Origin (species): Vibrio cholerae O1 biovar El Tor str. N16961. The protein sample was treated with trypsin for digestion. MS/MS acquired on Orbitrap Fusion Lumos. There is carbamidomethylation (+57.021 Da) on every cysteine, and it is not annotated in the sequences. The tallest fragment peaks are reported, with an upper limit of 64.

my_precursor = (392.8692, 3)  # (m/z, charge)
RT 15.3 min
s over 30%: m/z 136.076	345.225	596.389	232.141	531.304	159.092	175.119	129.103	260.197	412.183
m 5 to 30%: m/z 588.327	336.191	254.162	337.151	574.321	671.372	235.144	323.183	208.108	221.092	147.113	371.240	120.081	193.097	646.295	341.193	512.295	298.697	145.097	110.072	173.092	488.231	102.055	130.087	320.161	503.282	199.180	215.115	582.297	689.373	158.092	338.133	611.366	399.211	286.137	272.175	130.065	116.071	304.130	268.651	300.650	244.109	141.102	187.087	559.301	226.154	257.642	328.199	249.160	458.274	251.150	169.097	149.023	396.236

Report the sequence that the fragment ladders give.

For the precursor at m/z 392.8692 in charge state 3+, the neutral mass is 1175.586 Da.

y series read C-terminus first; origin at water plus a proton (19.018):
y1 175.119: +156.101 = R
y2 232.141: +57.022 = G
y3 345.225: +113.084 = L/I
y4 531.304: +186.079 = W
y5 588.327: +57.023 = G
y6 689.373: +101.046 = T
From the final y ion to the whole peptide (MH+): 487.22 = a gap, left open

b series from the N-terminal end, starting value H+ (1.007):
b2 254.162: +253.155 = a gap, perhaps P + R
b3 341.193: +87.031 = S
b4 488.231: +147.038 = M(+15.99)
b6 646.295: +158.064 = a gap, perhaps A + S, or G + T

What the steps support is [253.155]SM[Oxidation]TGWLGR; they leave the rest open. I and L are not distinguished.

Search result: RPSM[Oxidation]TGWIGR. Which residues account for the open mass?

RP accounts for the 253.155 gap (calc. 253.154).
The peptide's calculated mass is 1175.587 Da.

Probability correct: 99%
Annotation: y1-17 158.092, Imm-W 159.092, y1 175.119, y2-17 215.115, y2 232.141, b2 254.162, y4-17^2 257.642, b5-18^2 286.137, b3-18 323.183, y3-17 328.199, b3 341.193, y3 345.225, b4 488.231, y4 531.304, b6-64 582.297, y5 588.327, b6 646.295, y6 689.373